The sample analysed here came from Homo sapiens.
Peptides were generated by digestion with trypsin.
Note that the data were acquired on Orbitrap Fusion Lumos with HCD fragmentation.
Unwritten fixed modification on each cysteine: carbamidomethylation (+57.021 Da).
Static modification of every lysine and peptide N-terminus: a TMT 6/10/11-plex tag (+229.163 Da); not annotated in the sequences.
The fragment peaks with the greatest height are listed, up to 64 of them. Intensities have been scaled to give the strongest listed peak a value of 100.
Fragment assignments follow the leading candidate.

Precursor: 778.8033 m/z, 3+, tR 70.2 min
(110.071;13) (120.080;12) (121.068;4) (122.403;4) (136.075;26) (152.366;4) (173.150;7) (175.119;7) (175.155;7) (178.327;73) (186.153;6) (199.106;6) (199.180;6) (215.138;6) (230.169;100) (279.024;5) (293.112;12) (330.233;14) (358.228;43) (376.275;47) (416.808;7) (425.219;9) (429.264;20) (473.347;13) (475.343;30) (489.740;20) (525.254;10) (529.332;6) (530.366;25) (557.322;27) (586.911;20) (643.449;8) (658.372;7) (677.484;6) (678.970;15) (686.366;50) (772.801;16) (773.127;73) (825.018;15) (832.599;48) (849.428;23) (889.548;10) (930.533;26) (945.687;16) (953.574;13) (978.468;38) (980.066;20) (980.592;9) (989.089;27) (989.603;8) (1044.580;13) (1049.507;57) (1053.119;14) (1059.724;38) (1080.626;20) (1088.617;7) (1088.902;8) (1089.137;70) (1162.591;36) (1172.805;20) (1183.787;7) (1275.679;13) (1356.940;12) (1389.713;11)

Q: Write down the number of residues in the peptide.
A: Number of residues: 14.

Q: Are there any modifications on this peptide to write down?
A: Negative.

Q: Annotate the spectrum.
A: whole tag at 230.169, prec-NH3+++ at 773.127, b(7) at 1049.507, b(4) at 686.366, y(3) at 832.599, y(1) at 376.275, b(1) at 358.228, b(6) at 978.468, y(5) at 1059.724, b(8) at 1162.591, y(2) at 475.343, y(13)++ at 989.089, b(3) at 557.322, imm. Y at 136.075, b(12)++ at 930.533, y(5)++ at 530.366, b(5) at 849.428, b(13)++ at 980.066, y(6)++ at 586.911, y(6) at 1172.805, b(2) at 429.264, y(4) at 945.687, prec-H2O+++ at 772.801, y(8)++ at 678.970, y(10)++ at 825.018, a(1) at 330.233, y(12)++ at 953.574, b(9) at 1275.679, y(4)++ at 473.347, y(8) at 1356.940, int(EY) at 293.112, b(10) at 1389.713, y(11)++ at 889.548, y(7)++ at 643.449, y(3)++ at 416.808, a(4) at 658.372, a(3) at 529.332

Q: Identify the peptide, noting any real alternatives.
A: QAQEYEALLNIKVK (99%)